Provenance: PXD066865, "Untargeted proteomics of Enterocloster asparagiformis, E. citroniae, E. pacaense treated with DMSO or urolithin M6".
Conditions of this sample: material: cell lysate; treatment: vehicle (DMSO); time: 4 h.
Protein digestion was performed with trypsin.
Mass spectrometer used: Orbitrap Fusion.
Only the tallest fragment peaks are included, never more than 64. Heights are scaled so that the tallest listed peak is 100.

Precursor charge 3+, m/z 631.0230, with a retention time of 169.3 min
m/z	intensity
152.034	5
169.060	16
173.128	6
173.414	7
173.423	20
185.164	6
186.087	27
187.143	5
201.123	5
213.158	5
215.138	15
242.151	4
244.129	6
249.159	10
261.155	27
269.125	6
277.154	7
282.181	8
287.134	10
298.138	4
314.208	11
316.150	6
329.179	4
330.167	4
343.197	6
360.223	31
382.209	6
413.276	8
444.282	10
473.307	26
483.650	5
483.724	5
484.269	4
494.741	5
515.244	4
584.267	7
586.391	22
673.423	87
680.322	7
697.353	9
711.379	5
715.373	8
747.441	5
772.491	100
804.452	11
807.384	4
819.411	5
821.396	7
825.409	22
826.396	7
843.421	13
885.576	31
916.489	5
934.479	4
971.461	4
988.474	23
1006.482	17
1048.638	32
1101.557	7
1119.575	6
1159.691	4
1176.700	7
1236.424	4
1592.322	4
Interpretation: GQTLDSLQYLVSLIVNK [0.99]
Molecular formula: C85H143N21O27 | Monoisotopic mass: 1890.0462 Da | Mass error: +0.5 ppm | Cleavages seen: 12 of 16 | Measured neutral mass: 1890.047 Da
Ions assigned: 169.060: b_2-17, 173.128: int(SL-28), 185.164: int(LV-28), 186.087: b_2, 187.143: int(TL-28), 201.123: int(SL), 213.158: int(LV), 215.138: int(TL), 242.151: int(LQ), 244.129: y_2-17, 249.159: int(YL-28), 261.155: y_2, 269.125: b_3-18, 277.154: int(YL), 287.134: b_3, 298.138: int(LDS-18), 314.208: int(SLI), 316.150: int(LDS), 329.179: int(SLQ), 330.167: int(TLD), 343.197: y_3-17, 360.223: y_3, 382.209: b_4-18, 413.276: int(LVSL), 473.307: y_4, 515.244: b_5, 584.267: b_6-18, 586.391: y_5, 673.423: y_6, 697.353: b_7-18, 772.491: y_7, 825.409: b_8-18, 826.396: b_8-17, 843.421: b_8, 885.576: y_8, 988.474: b_9-18, 1006.482: b_9, 1048.638: y_9, 1101.557: b_10-18, 1119.575: b_10, 1176.700: y_10